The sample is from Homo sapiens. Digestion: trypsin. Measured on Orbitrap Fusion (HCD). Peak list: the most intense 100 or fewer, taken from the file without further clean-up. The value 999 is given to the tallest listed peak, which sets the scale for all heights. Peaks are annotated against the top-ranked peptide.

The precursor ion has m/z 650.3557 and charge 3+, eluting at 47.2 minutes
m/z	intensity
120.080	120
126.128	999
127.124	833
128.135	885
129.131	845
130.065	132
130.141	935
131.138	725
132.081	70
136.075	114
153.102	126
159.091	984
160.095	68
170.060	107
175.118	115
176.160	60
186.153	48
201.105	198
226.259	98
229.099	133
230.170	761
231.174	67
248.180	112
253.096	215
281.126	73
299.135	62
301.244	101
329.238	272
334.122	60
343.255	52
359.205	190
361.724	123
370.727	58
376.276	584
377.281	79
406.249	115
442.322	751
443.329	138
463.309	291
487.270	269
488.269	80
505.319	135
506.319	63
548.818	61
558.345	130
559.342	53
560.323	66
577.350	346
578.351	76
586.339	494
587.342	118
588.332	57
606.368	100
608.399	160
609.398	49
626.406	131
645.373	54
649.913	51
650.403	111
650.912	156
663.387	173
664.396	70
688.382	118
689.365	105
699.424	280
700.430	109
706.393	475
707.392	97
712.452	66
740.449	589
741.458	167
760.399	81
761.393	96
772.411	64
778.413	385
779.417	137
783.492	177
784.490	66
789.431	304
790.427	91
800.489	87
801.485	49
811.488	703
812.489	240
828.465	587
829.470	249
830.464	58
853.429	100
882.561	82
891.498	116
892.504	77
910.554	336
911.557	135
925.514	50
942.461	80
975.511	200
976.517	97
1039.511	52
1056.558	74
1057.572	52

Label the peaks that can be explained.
[(126.128, "reporter ion"), (127.124, "reporter ion"), (128.135, "reporter ion"), (129.131, "reporter ion"), (130.141, "reporter ion"), (131.138, "reporter ion"), (159.091, "immonium W"), (160.095, "immonium W 13C"), (230.170, "cleaved tag"), (231.174, "cleaved tag 13C"), (281.126, "int(PSN-18)"), (299.135, "int(PSN)"), (301.244, "a1"), (329.238, "b1"), (334.122, "int(WM(+15.99))"), (376.276, "y1"), (377.281, "y1 13C"), (442.322, "b2"), (443.329, "b2 13C"), (463.309, "y2"), (559.342, "y3-18"), (560.323, "y3-17"), (577.350, "y3"), (578.351, "y3 13C"), (608.399, "b4-18"), (609.398, "b4-18 13C"), (626.406, "b4"), (688.382, "y4-18"), (689.365, "y4-17"), (706.393, "y4"), (707.392, "y4 13C"), (712.452, "a5"), (740.449, "b5"), (741.458, "b5 13C"), (783.492, "a6"), (784.490, "a6 13C"), (789.431, "y5-64"), (790.427, "y5-64 13C"), (811.488, "b6"), (812.489, "b6 13C"), (853.429, "y5"), (882.561, "a7"), (910.554, "b7"), (911.557, "b7 13C"), (975.511, "y6-64"), (976.517, "y6-64 13C"), (1039.511, "y6")]

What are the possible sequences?
(+229.16)-VLPSNAVWM(+15.99)ENSK(+229.16) (99%)

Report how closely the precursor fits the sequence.
The m/z should be 650.3571 in theory, so the error is -2.1 ppm.

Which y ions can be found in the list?
y1, y2, y3, y4, y5 and y6.

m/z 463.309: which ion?
The peak at m/z 463.309 is the ion y2, which here means the last 2 residues (SK), charge 1+.